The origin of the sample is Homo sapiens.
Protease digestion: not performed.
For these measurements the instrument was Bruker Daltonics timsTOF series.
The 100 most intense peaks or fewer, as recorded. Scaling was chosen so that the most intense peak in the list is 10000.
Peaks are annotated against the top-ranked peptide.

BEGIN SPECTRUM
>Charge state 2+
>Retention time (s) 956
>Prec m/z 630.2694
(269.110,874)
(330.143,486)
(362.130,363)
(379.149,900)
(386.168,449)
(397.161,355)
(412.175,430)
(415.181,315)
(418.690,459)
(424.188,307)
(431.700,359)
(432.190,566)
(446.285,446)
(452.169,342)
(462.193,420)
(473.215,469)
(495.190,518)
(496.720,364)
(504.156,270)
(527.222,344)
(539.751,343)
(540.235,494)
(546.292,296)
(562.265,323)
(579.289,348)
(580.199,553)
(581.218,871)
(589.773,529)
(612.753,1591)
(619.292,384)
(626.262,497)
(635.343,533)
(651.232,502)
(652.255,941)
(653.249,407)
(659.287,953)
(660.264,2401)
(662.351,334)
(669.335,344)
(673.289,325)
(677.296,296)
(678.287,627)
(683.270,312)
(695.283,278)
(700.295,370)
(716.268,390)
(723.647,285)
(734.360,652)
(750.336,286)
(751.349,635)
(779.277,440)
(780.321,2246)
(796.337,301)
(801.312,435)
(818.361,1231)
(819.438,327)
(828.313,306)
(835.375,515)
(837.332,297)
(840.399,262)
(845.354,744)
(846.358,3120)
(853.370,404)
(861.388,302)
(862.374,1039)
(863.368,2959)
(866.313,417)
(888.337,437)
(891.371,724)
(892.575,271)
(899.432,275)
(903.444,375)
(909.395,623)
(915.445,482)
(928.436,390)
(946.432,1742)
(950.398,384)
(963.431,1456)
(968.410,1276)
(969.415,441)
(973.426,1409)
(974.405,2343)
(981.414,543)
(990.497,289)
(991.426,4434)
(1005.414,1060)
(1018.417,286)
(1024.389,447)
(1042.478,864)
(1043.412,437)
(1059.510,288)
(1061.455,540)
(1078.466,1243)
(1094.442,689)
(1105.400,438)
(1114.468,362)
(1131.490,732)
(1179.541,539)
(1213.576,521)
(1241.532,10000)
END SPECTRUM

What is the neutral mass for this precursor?
1258.524 Da, found by subtracting 1.00728 from the m/z and multiplying the difference by 2.

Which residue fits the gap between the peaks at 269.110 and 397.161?
The interval measures 128.051 and matches glutamine (Q), residue mass 128.059.

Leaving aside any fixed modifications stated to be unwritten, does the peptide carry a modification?
No modifications to list.

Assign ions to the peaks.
[(269.110, "y2"), (397.161, "y3"), (968.410, "y7"), (1131.490, "y8"), (562.265, "b4"), (677.296, "b5"), (863.368, "b6"), (432.190, "b6^2"), (991.426, "b7"), (1078.466, "b8"), (379.149, "y3-18"), (837.332, "y6-17"), (418.690, "y6-18^2"), (950.398, "y7-18"), (1114.468, "y8-17"), (659.287, "b5-18"), (660.264, "b5-17"), (330.143, "b5-18^2"), (845.354, "b6-18"), (846.358, "b6-17"), (973.426, "b7-18"), (974.405, "b7-17"), (1061.455, "b8-17"), (835.375, "a6"), (963.431, "a7"), (386.168, "int NRD"), (969.415, "y7 iso1")]

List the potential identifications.
QYNRDWQSY - confident

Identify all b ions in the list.
b4, b5, b6, b7 and b8.

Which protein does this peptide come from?
Heterogeneous nuclear ribonucleoprotein U-like protein 2 (HNRNPUL2, Q1KMD3), residues 717 to 725.

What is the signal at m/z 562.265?
m/z 562.265 is due to b4, that is, the first 4 residues (QYNR), charge 1+.

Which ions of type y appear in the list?
y2, y3, y7 and y8.